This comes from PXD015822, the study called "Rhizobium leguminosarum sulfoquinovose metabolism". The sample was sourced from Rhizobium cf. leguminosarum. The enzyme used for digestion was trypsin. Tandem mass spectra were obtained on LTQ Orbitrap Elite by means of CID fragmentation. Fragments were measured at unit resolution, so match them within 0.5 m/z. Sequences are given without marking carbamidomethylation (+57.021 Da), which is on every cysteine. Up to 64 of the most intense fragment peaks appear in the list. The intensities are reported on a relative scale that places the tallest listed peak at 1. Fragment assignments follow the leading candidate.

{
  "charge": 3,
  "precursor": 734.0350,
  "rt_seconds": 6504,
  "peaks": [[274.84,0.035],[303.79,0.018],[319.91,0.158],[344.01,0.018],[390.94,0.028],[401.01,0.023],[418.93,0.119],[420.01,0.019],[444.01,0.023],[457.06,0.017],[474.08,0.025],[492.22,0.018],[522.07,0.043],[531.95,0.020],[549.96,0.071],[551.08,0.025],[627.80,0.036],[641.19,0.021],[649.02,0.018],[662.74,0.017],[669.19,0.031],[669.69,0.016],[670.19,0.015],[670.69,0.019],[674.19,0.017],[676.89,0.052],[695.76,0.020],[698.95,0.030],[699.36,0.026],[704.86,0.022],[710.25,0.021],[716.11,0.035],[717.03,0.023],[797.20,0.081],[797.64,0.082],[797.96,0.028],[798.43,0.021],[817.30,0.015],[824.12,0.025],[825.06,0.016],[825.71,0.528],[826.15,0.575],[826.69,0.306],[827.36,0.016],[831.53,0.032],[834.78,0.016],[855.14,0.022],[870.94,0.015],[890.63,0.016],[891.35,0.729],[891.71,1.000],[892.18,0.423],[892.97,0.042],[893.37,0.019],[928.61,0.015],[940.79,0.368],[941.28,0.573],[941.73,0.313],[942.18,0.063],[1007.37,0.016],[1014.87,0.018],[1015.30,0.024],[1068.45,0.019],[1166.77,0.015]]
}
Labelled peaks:
319.91 b3
401.01 b4-H2O
418.93 b4
420.01 b4 isotope
522.07 a5
549.96 b5
551.08 b5 isotope
797.64 y15++
826.15 y16++
855.14 y7
891.71 y17++
941.28 y18++
Candidate sequences: {"DGFVMGEGAGIVVLEELEHAK": "90%"}
Mods: none; Precursor mass error: -2.3 ppm; Share of listed intensity explained: 42%; Bonds covered: 5 of 20; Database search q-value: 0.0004; Observed mass: 2199.083 Da; Order taken from the database: D1-F3, E7-L14, E15-K21